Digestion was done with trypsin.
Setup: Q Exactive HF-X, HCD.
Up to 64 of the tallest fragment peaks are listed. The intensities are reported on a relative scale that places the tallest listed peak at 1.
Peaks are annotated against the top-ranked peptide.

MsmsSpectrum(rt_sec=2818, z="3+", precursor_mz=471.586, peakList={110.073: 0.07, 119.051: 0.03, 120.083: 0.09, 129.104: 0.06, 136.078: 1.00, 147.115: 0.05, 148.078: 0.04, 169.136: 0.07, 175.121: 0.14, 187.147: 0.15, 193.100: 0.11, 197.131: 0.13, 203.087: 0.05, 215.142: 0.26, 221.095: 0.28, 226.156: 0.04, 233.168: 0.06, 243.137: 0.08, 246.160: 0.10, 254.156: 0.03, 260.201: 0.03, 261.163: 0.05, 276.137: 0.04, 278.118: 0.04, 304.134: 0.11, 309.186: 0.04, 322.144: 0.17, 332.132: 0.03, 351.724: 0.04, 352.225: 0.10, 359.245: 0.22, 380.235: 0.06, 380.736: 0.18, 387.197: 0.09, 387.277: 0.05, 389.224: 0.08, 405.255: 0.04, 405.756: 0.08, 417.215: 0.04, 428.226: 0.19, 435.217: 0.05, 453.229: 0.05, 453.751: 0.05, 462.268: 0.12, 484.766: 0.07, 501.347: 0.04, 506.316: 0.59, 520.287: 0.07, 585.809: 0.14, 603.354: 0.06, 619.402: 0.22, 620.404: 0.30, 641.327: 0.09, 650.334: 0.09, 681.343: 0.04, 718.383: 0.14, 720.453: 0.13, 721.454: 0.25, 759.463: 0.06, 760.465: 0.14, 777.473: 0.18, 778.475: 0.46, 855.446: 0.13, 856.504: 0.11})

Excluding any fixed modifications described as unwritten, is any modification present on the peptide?
No.

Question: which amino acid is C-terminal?
The residue is arginine (R).

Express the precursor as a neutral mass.
1411.736 Da [(m/z − 1.00728) × 3].

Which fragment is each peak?
175.12: y1 +R | 387.28: y3 +VL | 603.35: y5 +TD | 718.38: y6 +D | 855.45: y7 +H | 428.23: y7^2+ | 484.77: y8^2+ +L | 520.29: y9^2+ +A | 585.81: y10^2+ +M | 650.33: y11^2+ +E | 243.14: b2 +IE | 641.33: y11-H2O^2+ | 215.14: a2 | 110.07: Imm-H

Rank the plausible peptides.
- IEMALHDTDVLR, firm, 99%
Probably mixed in: YGTLFIAR (2+), giving 221.10: b2 | 246.16: y2 | 322.14: b3 | 359.25: y3 | 506.32: y4 | 619.40: y5 | 720.45: y6 | 777.47: y7